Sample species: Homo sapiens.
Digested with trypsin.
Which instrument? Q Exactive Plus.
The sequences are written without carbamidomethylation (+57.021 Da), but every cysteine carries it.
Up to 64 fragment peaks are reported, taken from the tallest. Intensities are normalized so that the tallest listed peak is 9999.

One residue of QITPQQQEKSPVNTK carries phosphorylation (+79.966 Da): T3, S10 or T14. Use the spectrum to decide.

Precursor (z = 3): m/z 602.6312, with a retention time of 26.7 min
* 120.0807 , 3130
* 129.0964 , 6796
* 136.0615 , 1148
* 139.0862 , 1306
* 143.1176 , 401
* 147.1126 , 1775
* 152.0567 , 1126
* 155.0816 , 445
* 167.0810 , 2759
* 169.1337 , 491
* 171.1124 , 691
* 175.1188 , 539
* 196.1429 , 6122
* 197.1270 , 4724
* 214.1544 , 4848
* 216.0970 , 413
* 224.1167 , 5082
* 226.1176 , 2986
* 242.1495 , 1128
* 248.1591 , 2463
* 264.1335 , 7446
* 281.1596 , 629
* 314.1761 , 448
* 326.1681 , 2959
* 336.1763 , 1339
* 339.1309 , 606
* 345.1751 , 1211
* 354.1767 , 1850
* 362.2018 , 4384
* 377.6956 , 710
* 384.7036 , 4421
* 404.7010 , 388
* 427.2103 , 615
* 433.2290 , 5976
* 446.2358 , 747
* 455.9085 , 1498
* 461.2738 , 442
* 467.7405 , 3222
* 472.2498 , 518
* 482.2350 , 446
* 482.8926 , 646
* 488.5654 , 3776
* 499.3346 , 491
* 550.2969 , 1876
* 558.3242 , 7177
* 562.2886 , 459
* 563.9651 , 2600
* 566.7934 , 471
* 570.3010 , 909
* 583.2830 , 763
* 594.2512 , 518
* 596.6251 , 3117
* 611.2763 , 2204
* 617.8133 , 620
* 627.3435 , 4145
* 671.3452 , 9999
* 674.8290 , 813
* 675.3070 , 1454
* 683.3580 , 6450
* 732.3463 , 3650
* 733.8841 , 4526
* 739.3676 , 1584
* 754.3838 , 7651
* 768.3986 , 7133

The site is S10: QITPQQQEKS(ph)PVNTK. For y2 at 248.1591, y3 at 362.2018 and y5 at 558.3242, S10 gives a match and placement on T14 gives none. It is S10, and not T3, that fits y7++ at 427.2103 and y12++ at 732.3463.

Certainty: secure
Annotated peaks: y1 = 147.11, a2 = 214.15, b2 = 242.15, y2 = 248.16, y6-H3PO4++ = 314.18, b3-NH3 = 326.17, y3-NH3 = 345.18, PQQ internal = 354.18, y3 = 362.20, y7++ = 427.21, y4 = 461.27, PQQQ internal = 482.24, y12+++ = 488.57, b5-H2O = 550.30, y5 = 558.32, precursor-H2O+++ = 596.63, y10-NH3++ = 611.28, y6-H3PO4 = 627.34, y11-NH3++ = 675.31, y12-H3PO4++ = 683.36, y12++ = 732.35, y13-H3PO4++ = 733.88, PQQQEK internal = 739.37